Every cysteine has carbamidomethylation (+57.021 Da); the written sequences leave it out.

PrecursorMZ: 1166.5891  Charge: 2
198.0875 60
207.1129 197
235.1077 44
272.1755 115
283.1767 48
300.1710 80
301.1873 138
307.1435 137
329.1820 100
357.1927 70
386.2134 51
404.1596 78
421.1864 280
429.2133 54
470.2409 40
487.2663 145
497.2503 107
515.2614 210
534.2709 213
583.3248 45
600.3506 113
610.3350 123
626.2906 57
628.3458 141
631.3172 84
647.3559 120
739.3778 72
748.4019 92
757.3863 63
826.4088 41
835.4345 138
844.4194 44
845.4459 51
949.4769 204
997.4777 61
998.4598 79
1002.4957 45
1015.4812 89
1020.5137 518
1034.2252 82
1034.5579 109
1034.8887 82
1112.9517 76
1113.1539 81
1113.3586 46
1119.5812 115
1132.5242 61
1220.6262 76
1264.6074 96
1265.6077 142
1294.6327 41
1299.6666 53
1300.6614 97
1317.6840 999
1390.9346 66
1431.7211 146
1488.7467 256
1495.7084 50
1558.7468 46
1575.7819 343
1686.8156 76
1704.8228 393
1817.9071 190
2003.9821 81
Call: GTGIWIESGNPTVANSTLLNCK
Conf.: 99%
Also possible: none
Chemical formula: C100H162N28O34S
Precursor mass error: +4.6 ppm
Order not fixed by the main ion series: G1-I4, C21-K22
Fragment annotation: {"307.1435": "y2+", "421.1864": "y3+", "534.2709": "y4+", "647.3559": "y5+", "748.4019": "y6+", "835.4345": "y7+", "949.4769": "y8+", "1020.5137": "y9+", "1119.5812": "y10+", "1220.6262": "y11+", "1317.6840": "y12+", "1431.7211": "y13+", "1488.7467": "y14+", "1575.7819": "y15+", "1704.8228": "y16+", "1817.9071": "y17+", "2003.9821": "y18+", "1002.4957": "y18++", "329.1820": "b4+", "515.2614": "b5+", "628.3458": "b6+", "757.3863": "b7+", "844.4194": "b8+", "1015.4812": "b10+", "404.1596": "y3-NH3+", "1299.6666": "y12-H2O+", "1300.6614": "y12-NH3+", "1558.7468": "y15-NH3+", "1686.8156": "y16-H2O+", "198.0875": "b3-H2O+", "497.2503": "b5-H2O+", "610.3350": "b6-H2O+", "739.3778": "b7-H2O+", "826.4088": "b8-H2O+", "997.4777": "b10-H2O+", "998.4598": "b10-NH3+", "1294.6327": "b13-H2O+", "301.1873": "a4+", "487.2663": "a5+", "600.3506": "a6+", "272.1755": "internal-IW-CO", "300.1710": "internal-IW", "357.1927": "internal-GIW", "429.2133": "internal-WIE"}

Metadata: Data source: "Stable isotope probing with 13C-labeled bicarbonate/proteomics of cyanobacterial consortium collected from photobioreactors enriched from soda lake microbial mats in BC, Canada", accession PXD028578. Origin (species): Phormidium sp. OSCR. Conditions of this sample: material: cell pellet; treatment: 13C-bicarbonate (2% 13C); setting: stirred photobioreactor, 16:8 h light:dark. The protein sample was treated with trypsin for digestion. The instrument was Q Exactive, and the fragmentation method was HCD.